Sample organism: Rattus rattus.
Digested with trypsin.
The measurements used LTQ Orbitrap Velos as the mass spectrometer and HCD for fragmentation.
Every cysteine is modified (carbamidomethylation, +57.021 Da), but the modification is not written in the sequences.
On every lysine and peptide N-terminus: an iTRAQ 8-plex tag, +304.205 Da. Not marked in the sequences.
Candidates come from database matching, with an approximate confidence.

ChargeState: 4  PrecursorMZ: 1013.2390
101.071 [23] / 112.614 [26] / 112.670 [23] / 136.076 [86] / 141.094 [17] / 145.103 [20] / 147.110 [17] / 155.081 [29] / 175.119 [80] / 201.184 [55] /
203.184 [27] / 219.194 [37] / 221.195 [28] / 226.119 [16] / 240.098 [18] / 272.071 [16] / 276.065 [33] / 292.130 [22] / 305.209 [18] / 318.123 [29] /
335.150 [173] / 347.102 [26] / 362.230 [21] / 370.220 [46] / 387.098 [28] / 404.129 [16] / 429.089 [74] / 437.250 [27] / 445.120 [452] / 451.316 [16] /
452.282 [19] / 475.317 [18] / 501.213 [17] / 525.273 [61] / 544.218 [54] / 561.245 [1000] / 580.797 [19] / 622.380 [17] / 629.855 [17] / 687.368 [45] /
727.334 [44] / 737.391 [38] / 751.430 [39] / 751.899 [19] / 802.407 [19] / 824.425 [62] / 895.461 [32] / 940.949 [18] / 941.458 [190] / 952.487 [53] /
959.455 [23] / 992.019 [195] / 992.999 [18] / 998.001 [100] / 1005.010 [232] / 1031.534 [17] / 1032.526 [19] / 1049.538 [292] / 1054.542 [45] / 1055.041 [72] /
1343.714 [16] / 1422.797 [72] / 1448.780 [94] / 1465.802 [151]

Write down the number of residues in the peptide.
Residue count: 30.

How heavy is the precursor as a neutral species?
4048.927 Da. Working: subtract the proton mass 1.00728 from the m/z, then multiply by 4.

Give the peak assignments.
175.119	y(1)+
437.250	y(3)+
737.391	y(7)+
824.425	y(8)+
895.461	y(9)+
952.487	y(10)+
1049.538	y(11)+
525.273	y(11)++
452.282	b(1)+
727.334	b(3)+
629.855	b(5)++
687.368	b(6)++
751.899	b(7)++
802.407	b(8)++
941.458	b(10)++
998.001	b(11)++
1054.542	b(12)++
1031.534	y(11)-H2O+
226.119	internal PGA
347.102	internal CDA
404.129	internal QCD
101.071	Imm-Q
136.076	Imm-Y
305.209	tag ion
1032.526	y(11)-H2O+ M+1
1055.041	b(12)++ M+1

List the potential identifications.
1. FCDVKDETYDLLYQQCDAQPGASGSGVYVR, probability 99%

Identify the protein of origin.
Serine protease 23 (Prss23, Q6AY61, Rattus norvegicus), residues 294 to 323.

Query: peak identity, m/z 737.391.
mz=737.391; ion=y(7)+; description=the last 7 residues (GSGVYVR), charge 1+

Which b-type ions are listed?
b1, b3, b5, b6, b7, b8, b10, b11 and b12.